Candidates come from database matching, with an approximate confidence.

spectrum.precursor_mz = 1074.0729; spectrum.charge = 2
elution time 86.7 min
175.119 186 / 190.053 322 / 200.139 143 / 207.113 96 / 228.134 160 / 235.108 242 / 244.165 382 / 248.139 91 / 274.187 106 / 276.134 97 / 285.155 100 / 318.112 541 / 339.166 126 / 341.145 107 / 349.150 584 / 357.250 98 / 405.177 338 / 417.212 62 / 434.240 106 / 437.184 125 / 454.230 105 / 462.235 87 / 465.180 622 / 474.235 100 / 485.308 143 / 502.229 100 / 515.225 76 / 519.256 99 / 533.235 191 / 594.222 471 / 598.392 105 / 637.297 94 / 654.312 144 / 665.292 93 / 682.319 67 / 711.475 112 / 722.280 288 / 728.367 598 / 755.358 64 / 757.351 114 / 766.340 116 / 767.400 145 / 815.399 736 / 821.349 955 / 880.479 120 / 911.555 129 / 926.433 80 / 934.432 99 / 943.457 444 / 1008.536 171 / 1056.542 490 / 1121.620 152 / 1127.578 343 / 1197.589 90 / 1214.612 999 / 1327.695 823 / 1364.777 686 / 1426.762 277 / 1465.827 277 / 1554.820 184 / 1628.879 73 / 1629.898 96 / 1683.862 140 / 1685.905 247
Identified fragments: a2 207.113, b2 235.108, y2 244.165, internal NLG 285.155, internal PNE 341.145, b3 349.150, y3 357.250, a4 434.240, internal PNEI 454.230, b4 462.235, y4 485.308, b5-17 502.229, b5 519.256, y5 598.392, internal PNEIAE 654.312, b6-17 665.292, b6 682.319, y6 711.475, b7-17 766.340, y8 911.555, y12 1364.777, y13 1465.827, y14 1628.879, y15 1685.905
Interpretation: YANLGYTPNEIAELIQLPK, 99%
Mods: none | Monoisotopic mass: 2146.1310 Da | Cleavages seen: 12 of 18 | Protein match: Alkyl sulfatase, putative (EHI_086530, C4M8Z0) | Protein's organism: Entamoeba histolytica | Observed mass: 2146.131 Da

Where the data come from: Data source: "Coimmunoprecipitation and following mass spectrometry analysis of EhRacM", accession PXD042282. Source species: Entamoeba histolytica HM-1:IMSS. Conditions of this sample: strain: HM-1:IMSS; material: trophozoites; genotype: HA-EhRacM overexpression; treatment: DSP crosslinking; medium: BIS medium; extract: anti-HA co-immunoprecipitation eluate. Protease for the digest: trypsin. Instrument of acquisition: Orbitrap Fusion Lumos.